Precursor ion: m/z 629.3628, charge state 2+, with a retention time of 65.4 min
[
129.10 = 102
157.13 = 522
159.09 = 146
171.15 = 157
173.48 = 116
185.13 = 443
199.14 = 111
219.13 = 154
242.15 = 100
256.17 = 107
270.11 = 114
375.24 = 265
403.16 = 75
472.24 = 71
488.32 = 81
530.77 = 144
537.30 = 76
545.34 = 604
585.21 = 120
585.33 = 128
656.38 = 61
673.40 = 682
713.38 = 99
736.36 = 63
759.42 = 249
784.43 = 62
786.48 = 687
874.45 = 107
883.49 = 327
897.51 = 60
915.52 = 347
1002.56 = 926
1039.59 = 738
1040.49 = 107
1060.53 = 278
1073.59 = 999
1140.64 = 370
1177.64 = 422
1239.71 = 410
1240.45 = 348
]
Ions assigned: 219.13 [y2]; 375.24 [y3]; 488.32 [y4]; 545.34 [y5]; 673.40 [y6]; 786.48 [y7]; 915.52 [y8]; 1002.56 [y9]; 1073.59 [y10]; 537.30 [y10^2]; 185.13 [b2]; 256.17 [b3]; 472.24 [b5]; 585.33 [b6]; 713.38 [b7]; 883.49 [b9]; 1039.59 [b10]; 1140.64 [b11]; 656.38 [y6-17]; 897.51 [y8-18]; 157.13 [a2]; 242.15 [IQ internal]
Rank 1: ALASEIQGLRTV (99%)
Mods: none; Theoretical neutral mass: 1256.7089 Da; Precursor error: +1.7 ppm; Backbone bonds with an ion: 10 of 11; Protein: Multiple PDZ domain protein (MPDZ, O75970); Residues: 1852-1863; Precursor neutral mass: 1256.711 Da

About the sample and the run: Sample origin: Homo sapiens. Recorded for this sample: run type: fraction series; strain: SK-N-MC expressing HLA-A*02:01; material: cells; health: Ewing sarcoma; treatment: untreated; extract: HLA class I peptides (bb7.2 immunoprecipitation); fraction: 2. No digest: the peptides were measured without adding a protease. The instrument was Orbitrap Fusion.